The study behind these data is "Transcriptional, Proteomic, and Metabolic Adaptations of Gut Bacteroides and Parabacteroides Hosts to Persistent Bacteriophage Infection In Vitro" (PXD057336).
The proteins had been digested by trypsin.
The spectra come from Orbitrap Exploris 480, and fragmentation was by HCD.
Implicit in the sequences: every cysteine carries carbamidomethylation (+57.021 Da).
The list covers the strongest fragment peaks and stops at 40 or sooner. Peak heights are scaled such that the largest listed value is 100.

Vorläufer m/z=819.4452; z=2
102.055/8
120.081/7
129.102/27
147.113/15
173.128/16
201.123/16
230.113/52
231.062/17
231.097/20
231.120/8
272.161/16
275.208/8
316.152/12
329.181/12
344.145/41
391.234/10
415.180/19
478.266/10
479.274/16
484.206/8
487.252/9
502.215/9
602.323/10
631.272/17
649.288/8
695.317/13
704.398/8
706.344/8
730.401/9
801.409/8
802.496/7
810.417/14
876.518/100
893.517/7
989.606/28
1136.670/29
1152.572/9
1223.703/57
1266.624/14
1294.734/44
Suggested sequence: DDIASFLPVYLEKK
Confidence: 0.99
Modified residues: none; Formula: C77H120N16O23; Monoisotopic mass: 1636.8712 Da; Explained intensity: 63%
Interpreted peaks: E immonium = 102.055, F immonium = 120.081, y1-H2O = 129.102, y1 = 147.113, b2 = 231.062, IAS internal = 272.161, y2 = 275.208, a3 = 316.152, b3 = 344.145, b4 = 415.180, b5-H2O = 484.206, b5 = 502.215, b6-H2O = 631.272, b6 = 649.288, y7 = 876.518, y8 = 989.606, y9 = 1136.670, y10 = 1223.703, y11 = 1294.734